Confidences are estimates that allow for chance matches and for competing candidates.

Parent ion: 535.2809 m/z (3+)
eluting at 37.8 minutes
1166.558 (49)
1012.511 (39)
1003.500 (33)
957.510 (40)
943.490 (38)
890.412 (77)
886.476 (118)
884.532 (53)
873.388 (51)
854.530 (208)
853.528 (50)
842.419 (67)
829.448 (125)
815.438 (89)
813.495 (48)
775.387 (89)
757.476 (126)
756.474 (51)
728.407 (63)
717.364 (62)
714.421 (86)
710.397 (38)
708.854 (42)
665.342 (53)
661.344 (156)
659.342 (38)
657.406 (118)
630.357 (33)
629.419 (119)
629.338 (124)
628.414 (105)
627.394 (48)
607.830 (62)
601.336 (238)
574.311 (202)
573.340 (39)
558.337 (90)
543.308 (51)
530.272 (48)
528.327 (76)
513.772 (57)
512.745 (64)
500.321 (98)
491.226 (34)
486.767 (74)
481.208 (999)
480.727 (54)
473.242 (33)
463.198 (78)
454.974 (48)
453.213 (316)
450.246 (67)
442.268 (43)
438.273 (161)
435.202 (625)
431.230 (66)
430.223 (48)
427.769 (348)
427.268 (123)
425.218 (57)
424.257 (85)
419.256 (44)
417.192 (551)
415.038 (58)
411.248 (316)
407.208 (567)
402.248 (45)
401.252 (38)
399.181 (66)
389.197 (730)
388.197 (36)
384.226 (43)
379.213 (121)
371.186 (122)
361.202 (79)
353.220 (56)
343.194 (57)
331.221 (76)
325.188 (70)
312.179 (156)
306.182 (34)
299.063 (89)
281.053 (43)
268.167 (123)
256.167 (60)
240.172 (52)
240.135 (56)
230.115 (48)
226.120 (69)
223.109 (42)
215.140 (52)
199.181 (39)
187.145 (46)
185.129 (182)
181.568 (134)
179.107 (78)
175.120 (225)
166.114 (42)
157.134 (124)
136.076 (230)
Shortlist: {"K[+42.0106]PK[+42.0106]YLDNSYVHR": "85%", "other": "15%"}
Modifications: acetylation on K1 and acetylation on K3
Elemental formula: C73H110N20O21
Error: +3.4 ppm
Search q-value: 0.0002
Species: Saccharomyces cerevisiae
Explained peaks:
* 136.076 = Y immonium
* 175.120 = y1
* 240.172 = a2
* 268.167 = b2
* 312.179 = y2
* 388.197 = y6++
* 411.248 = y3
* 431.230 = internal-PK[+42.0106]Y
* 438.273 = b3
* 573.340 = a4
* 574.311 = y4
* 601.336 = b4
* 659.342 = internal-PK[+42.0106]YLD
* 661.344 = y5
* 708.854 = y11-NH3++
* 714.421 = b5
* 717.364 = y11++
* 775.387 = y6
* 829.448 = b6
* 873.388 = y7-NH3
* 890.412 = y7
* 943.490 = b7
* 1003.500 = y8
* 1012.511 = b8-H2O
* 1166.558 = y9

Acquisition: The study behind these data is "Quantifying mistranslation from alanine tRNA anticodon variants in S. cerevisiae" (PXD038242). Sample from Saccharomyces cerevisiae. The study measures how much alanine is wrongly incorporated into yeast proteins when cells express one of 57 alanine tRNAs with altered anticodons. Each strain carries a single-copy plasmid with one tRNA variant under doxycycline induction, and the proteome is analysed by LC-MS/MS to detect substitutions of the codon-specified amino acid by alanine. Experimental condition: material: cells; medium: medium lacking leucine and uracil. Peptides were generated by digestion with trypsin. The mass spectrometer used was Orbitrap Eclipse, with HCD as the fragmentation method.